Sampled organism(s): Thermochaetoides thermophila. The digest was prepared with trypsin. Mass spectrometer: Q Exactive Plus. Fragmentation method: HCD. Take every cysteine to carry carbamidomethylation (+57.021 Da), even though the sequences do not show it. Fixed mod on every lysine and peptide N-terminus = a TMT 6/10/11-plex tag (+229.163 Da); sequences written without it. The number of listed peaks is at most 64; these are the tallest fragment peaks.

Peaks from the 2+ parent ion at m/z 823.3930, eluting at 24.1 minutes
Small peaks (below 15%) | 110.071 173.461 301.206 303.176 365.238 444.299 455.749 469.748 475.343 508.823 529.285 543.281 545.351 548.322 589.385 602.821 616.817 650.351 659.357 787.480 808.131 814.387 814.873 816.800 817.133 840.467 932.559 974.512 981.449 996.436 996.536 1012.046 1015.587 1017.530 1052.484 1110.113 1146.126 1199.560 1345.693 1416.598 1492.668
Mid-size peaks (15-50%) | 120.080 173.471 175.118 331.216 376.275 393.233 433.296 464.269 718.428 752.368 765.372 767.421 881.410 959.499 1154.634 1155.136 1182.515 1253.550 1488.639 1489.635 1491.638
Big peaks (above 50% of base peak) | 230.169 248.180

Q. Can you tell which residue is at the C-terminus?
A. Arginine, R.

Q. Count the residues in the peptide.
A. Peptide length = 12 residues.

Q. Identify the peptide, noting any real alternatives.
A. YAWDESAFASNR (very high, 99%)

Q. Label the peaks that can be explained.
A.
imm(F)	120.080
y1	175.118
cleaved tag	230.169
a1	365.238
b1	393.233
b2	464.269
b3	650.351
y7	752.368
b4	765.372
p-H2O²⁺	814.387
p-NH3²⁺	814.873
y8	881.410
b6	981.449
y9	996.436
b7	1052.484
y10	1182.515
b8	1199.560
y11	1253.550

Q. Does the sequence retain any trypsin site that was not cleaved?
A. There are none.